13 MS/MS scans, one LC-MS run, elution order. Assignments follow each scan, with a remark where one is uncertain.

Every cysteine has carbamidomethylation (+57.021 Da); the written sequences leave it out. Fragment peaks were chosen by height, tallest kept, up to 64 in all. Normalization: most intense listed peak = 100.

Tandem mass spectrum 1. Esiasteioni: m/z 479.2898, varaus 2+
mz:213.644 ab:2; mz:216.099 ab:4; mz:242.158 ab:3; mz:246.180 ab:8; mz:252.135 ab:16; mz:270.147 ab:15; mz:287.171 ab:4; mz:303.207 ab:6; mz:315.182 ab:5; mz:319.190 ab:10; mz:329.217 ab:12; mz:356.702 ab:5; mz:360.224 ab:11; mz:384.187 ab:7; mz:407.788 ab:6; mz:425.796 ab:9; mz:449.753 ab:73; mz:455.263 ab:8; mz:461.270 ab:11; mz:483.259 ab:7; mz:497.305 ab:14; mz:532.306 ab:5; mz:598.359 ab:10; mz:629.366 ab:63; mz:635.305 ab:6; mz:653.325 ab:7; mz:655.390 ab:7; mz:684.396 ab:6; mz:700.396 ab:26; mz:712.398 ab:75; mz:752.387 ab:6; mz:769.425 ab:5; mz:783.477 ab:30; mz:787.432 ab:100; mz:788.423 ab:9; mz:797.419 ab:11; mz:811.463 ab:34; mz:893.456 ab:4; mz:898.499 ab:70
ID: unassigned

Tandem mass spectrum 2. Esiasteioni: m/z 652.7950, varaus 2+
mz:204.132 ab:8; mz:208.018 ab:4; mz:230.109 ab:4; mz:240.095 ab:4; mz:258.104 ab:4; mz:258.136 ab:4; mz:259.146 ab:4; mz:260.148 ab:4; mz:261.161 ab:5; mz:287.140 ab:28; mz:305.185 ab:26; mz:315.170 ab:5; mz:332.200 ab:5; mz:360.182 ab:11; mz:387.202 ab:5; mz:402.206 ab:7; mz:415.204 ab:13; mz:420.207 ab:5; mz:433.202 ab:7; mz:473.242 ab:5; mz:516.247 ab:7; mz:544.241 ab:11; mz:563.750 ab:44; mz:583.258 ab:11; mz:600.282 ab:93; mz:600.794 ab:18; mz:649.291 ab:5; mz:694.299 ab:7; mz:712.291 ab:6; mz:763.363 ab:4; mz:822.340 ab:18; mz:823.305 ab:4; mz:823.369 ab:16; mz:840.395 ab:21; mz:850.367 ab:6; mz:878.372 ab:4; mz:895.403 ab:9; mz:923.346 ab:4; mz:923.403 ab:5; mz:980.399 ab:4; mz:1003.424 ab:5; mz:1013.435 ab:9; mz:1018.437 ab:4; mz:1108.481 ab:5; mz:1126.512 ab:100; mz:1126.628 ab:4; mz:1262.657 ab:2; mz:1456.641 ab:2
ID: no peptide assigned

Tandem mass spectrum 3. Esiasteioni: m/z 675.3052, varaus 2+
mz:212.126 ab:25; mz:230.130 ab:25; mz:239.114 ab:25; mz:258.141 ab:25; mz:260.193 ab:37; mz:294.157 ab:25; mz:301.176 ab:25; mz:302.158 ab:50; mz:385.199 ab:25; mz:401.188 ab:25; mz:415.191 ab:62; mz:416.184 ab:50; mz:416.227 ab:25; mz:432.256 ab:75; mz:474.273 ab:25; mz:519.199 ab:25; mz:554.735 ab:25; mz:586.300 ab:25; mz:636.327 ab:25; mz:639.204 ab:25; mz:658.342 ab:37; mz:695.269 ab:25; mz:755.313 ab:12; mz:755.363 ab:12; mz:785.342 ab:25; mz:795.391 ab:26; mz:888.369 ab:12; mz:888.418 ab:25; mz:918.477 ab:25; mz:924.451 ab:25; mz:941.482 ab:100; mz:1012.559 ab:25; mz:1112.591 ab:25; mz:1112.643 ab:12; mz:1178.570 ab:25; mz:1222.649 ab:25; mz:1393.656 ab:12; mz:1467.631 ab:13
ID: unidentified

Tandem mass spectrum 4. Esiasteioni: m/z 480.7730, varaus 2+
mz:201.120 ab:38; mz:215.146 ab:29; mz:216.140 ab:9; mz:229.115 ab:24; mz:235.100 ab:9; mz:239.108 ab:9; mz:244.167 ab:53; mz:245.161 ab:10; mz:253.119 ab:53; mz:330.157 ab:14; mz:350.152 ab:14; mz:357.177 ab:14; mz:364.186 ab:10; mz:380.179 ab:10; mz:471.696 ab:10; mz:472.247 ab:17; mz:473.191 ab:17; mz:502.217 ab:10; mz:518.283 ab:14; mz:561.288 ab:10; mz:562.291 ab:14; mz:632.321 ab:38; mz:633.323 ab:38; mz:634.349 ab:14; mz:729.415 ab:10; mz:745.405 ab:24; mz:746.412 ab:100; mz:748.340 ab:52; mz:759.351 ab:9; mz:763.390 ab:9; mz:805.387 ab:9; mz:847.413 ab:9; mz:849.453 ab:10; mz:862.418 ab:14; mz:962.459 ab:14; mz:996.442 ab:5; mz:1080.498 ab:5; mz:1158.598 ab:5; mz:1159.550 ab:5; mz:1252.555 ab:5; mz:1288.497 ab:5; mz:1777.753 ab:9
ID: unidentified

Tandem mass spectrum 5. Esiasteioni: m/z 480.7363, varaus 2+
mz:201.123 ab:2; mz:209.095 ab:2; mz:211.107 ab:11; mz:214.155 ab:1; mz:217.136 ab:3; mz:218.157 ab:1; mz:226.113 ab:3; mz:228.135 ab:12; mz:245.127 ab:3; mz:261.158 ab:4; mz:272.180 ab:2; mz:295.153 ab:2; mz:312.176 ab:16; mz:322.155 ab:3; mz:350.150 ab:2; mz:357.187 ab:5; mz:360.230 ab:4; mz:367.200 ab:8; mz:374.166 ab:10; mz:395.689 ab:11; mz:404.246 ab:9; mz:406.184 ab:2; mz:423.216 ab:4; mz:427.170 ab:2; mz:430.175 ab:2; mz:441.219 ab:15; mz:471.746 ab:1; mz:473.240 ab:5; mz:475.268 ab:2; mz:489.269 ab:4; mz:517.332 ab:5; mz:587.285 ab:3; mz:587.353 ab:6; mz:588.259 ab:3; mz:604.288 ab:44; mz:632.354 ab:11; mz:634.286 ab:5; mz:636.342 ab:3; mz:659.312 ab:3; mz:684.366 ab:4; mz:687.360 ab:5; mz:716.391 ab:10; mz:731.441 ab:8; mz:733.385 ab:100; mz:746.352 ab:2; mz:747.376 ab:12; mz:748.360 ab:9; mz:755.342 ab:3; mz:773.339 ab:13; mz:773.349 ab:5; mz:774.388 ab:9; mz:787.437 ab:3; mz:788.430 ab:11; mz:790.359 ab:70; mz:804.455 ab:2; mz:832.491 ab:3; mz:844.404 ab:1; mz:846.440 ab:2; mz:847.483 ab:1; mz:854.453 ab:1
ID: GIWYEHR [65%]
Explained peaks:
- y2-NH3, 295.153
- y2, 312.176
- b3, 357.187
- y5^2, 395.689
- y3-H2O, 423.216
- y3, 441.219
- y4, 604.288
- y5-NH3, 773.339
- y5, 790.359

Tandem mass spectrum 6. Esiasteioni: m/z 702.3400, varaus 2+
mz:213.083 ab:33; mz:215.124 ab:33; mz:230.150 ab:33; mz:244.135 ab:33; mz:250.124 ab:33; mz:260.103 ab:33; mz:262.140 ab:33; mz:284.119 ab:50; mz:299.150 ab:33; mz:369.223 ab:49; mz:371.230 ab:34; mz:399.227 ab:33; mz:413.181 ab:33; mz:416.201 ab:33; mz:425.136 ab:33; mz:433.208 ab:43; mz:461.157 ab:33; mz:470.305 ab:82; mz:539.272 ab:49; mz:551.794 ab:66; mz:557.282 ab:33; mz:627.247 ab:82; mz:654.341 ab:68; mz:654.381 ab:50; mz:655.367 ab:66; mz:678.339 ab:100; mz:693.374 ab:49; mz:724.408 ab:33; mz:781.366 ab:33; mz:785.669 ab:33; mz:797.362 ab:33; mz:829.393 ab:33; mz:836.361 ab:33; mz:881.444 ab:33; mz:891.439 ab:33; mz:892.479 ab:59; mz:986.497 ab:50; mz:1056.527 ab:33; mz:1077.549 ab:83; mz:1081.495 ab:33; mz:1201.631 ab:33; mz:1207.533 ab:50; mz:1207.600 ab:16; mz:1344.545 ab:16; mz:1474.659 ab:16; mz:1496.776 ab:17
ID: not identified

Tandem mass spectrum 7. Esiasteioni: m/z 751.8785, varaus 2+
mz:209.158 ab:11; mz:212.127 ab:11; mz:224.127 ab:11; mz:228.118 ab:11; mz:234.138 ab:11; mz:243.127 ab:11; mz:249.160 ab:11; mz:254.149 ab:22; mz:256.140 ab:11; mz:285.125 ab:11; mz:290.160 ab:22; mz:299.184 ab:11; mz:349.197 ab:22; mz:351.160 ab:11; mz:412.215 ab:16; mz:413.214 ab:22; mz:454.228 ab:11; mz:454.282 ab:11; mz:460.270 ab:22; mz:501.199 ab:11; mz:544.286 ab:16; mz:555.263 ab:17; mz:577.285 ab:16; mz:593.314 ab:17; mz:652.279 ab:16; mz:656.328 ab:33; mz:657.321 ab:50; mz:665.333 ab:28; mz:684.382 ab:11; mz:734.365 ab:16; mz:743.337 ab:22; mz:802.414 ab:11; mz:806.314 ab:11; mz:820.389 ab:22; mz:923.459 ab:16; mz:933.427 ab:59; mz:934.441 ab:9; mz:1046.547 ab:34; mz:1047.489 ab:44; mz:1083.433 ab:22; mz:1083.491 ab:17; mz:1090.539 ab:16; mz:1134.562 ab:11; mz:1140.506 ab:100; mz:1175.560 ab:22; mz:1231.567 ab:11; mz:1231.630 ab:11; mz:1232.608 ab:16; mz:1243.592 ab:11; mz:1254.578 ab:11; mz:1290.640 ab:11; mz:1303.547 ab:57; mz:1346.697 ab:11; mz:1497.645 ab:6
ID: unidentified

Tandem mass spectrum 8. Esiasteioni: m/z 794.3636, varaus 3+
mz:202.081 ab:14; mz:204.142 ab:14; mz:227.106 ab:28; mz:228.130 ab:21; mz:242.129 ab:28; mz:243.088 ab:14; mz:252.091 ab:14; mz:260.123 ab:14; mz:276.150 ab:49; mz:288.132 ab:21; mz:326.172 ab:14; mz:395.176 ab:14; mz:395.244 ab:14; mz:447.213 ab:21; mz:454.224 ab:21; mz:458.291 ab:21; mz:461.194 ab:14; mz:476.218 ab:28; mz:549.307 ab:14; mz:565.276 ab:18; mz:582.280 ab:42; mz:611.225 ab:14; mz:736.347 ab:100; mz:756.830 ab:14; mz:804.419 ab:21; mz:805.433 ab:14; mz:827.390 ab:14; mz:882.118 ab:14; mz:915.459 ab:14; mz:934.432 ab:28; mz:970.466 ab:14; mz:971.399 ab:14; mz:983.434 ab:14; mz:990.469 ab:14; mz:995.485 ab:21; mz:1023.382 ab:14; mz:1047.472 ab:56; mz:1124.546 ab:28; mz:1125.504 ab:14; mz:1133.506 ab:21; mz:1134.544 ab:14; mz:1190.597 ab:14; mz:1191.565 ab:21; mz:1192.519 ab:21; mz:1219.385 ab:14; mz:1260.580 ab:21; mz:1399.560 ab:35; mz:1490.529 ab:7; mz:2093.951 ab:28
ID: DATPEVQQICDEMKPYAEEK [90%]
Monoisotopic mass: 2380.0563 Da
Explained peaks:
- a3, 260.123
- y2, 276.150
- internal-PEVQ, 454.224
- internal-PEVQQ, 582.280
- y6, 736.347
- y12^2, 756.830
- y15^2, 934.432
- y8, 995.485
- y17^2, 1047.472
- y9, 1124.546
- b10-NH3, 1125.504
- y19^2, 1133.506
- y11, 1399.560
- y17, 2093.951

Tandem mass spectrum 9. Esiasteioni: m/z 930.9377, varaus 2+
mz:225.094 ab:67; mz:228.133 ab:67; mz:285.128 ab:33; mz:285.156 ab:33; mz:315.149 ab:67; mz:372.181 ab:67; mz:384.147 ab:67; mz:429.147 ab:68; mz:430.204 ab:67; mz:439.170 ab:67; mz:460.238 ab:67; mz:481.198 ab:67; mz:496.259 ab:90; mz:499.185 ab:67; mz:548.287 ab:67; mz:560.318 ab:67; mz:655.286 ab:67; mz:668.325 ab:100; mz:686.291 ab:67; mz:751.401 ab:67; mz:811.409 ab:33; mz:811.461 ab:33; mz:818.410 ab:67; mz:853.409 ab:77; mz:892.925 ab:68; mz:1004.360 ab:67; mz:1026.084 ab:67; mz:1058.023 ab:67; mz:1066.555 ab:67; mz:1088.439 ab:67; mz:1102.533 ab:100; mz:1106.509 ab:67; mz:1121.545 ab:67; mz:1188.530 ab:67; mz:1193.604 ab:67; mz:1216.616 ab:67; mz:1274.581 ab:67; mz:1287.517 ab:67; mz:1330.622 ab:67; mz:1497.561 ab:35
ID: no peptide assigned

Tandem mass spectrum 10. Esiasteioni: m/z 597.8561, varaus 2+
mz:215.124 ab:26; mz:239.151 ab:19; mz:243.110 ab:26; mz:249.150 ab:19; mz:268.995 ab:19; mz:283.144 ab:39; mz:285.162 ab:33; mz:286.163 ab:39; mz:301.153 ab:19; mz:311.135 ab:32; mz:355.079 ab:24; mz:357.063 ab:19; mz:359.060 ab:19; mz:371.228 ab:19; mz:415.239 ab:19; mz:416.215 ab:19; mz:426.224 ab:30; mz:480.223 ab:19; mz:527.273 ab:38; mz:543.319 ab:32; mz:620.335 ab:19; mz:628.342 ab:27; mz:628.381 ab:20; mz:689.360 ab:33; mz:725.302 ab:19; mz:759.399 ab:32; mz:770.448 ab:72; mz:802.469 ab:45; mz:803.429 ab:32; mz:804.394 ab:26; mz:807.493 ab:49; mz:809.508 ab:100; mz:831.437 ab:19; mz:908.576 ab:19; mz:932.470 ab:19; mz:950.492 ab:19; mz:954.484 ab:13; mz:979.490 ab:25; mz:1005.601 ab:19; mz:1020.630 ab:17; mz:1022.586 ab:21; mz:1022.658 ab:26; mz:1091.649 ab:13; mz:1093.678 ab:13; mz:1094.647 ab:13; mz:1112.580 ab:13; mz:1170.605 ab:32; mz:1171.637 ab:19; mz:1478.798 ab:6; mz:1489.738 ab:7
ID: no reliable match

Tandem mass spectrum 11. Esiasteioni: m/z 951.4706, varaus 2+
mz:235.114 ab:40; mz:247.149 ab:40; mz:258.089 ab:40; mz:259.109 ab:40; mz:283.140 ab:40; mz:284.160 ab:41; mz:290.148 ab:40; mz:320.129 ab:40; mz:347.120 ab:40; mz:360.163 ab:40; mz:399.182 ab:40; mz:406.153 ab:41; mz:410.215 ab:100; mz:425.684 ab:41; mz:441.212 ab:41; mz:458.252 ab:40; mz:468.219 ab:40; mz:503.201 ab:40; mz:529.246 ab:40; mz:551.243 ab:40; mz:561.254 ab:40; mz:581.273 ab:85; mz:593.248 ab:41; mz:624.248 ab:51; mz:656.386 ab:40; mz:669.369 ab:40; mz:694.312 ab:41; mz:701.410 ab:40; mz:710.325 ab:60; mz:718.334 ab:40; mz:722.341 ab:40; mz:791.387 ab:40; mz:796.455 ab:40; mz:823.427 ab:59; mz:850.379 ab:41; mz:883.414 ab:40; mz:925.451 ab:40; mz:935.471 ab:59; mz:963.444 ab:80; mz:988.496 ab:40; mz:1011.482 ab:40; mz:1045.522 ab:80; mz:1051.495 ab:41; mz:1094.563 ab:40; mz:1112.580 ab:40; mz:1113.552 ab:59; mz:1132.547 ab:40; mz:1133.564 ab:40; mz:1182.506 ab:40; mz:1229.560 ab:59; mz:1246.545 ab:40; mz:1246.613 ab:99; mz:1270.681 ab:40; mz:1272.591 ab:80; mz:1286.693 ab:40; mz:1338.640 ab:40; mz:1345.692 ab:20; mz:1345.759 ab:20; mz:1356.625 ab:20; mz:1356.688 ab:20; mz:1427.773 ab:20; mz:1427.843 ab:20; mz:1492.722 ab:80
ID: VFYFVNSGSEANDLALR [85%]
Monoisotopic mass: 1900.9319 Da
Explained peaks:
- b3, 410.215
- y9, 988.496
- y10, 1045.522
- y11, 1132.547
- y12-NH3, 1229.560
- y12, 1246.613
- y13, 1345.692
- y14, 1492.722

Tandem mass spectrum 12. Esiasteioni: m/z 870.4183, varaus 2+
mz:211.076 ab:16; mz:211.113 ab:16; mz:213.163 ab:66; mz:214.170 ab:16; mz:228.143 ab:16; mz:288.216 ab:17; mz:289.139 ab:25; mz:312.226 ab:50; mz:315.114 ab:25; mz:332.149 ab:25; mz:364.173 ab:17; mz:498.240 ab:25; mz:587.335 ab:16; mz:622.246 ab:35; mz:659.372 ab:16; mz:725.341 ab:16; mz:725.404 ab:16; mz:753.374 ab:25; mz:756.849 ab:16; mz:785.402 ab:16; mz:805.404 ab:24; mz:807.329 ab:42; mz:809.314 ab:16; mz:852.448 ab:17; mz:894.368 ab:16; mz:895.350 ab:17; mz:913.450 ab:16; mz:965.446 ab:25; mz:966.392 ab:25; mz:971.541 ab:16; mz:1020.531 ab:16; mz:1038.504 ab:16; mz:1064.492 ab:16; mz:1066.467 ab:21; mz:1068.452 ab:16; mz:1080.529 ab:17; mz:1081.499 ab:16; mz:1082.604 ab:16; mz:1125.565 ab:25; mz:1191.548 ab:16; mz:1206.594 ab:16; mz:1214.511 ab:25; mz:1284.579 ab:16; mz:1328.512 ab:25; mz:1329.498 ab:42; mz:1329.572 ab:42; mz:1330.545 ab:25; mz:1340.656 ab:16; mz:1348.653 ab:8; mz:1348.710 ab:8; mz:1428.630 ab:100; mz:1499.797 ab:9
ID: no reliable match

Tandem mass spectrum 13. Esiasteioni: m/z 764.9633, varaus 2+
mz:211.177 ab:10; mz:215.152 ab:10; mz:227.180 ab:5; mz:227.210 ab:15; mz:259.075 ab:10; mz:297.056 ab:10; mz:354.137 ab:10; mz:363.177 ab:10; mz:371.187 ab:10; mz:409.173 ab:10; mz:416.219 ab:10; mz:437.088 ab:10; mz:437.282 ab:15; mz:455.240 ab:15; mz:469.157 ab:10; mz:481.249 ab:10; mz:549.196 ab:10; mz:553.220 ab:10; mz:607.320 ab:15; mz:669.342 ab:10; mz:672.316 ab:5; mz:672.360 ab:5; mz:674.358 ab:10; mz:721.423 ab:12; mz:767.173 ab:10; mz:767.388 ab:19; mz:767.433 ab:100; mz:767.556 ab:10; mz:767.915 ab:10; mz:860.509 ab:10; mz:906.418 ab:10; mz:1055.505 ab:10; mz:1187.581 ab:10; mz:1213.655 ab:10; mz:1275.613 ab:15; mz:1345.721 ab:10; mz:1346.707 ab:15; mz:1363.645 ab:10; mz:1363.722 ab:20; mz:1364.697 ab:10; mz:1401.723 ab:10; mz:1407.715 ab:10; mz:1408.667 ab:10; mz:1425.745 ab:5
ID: none found

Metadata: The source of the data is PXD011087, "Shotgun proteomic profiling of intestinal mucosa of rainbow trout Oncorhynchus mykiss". The sample was sourced from Oncorhynchus mykiss. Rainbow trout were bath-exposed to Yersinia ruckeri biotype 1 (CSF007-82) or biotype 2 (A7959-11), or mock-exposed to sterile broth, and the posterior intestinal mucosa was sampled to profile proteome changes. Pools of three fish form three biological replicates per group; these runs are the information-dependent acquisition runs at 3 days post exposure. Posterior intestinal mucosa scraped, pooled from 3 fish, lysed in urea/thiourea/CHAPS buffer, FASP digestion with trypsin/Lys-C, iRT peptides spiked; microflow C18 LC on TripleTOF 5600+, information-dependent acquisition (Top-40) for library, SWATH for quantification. Recorded for this sample: material: posterior intestinal mucosa; treatment: Yersinia ruckeri biotype 1 (CSF007-82) bath exposure; time: 3 days post exposure; extract: FASP tryptic digest. The proteins were cleaved with trypsin. Analysis was carried out on TripleTOF 5600.